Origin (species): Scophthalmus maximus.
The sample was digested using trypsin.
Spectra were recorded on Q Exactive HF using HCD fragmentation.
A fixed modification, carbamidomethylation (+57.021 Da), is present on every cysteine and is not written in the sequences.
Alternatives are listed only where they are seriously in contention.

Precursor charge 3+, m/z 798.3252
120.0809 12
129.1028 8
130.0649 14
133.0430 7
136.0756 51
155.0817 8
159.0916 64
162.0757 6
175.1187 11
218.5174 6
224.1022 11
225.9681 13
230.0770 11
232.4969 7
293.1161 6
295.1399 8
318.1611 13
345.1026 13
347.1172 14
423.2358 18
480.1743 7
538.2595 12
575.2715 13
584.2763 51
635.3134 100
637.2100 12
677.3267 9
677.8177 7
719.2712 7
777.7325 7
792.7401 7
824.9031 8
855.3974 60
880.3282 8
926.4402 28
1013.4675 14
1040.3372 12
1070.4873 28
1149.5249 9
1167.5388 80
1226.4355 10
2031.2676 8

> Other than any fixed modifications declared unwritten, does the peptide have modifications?
No, none to report.

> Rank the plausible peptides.
DGGDYEGWCWPGSAGYPDFTR [0.99]

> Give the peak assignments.
635.3134 [y5]; 1167.5388 [y11]; 159.0916 [Imm-W]; 855.3974 [y7]; 584.2763 [y11 2+]; 136.0756 [Imm-Y]; 926.4402 [y8]; 1070.4873 [y10]; 423.2358 [y3]; 1013.4675 [y9]; 347.1172 [int(WC)]; 318.1611 [y5 2+]; 345.1026 [b4]; 575.2715 [y11-H2O 2+]; 538.2595 [y4]; 120.0809 [Imm-F]; 637.2100 [b6]; 1040.3372 [b9]; 175.1187 [y1]; 230.0770 [b3]; 1226.4355 [b10]; 1149.5249 [y11-H2O]; 155.0817 [int(PG)]; 133.0430 [Imm-C(cam)]

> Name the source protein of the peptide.
Neutral alpha-glucosidase AB (ganabb, A0A8D3DHY8), residues 519 to 539 (other genes whose proteins hold it: 2).

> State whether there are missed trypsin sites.
No site was missed.

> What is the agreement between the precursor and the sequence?
The theoretical m/z is 798.3236, which gives an error of +1.9 ppm.